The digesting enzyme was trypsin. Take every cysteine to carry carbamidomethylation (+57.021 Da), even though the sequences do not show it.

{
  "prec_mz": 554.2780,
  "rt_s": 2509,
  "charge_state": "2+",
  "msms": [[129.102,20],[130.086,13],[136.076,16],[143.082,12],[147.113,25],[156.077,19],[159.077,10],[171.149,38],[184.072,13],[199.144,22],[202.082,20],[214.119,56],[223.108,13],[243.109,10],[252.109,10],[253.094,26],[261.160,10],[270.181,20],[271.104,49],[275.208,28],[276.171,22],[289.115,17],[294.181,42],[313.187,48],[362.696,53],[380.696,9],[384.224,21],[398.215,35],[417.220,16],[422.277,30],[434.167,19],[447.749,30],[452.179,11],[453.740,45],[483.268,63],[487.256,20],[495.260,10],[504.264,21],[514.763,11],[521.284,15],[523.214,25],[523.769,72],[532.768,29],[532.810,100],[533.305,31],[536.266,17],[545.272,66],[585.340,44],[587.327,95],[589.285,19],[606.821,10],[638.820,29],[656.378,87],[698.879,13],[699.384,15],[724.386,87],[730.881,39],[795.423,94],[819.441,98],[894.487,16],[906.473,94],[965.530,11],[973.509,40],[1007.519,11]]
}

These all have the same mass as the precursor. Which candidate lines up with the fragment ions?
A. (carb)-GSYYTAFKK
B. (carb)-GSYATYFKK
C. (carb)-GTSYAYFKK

Result: C, (carb)-GTSYAYFKK. b and y ions matched in the spectrum: 5 for A, 7 for B and 14 for C.

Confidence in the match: 90%
Assignments:
- y1-18, 129.102
- y1-17, 130.086
- imm Y, 136.076
- y1, 147.113
- b2-18, 184.072
- b2, 202.082
- b3-18, 271.104
- y2, 275.208
- b3, 289.115
- y3, 422.277
- b4-18, 434.167
- b4, 452.179
- y7^2, 453.740
- y8-18^2, 495.260
- y8^2, 504.264
- b5, 523.214
- p-18^2, 545.272
- y4, 585.340
- y5, 656.378
- y6, 819.441
- y7, 906.473
- y8, 1007.519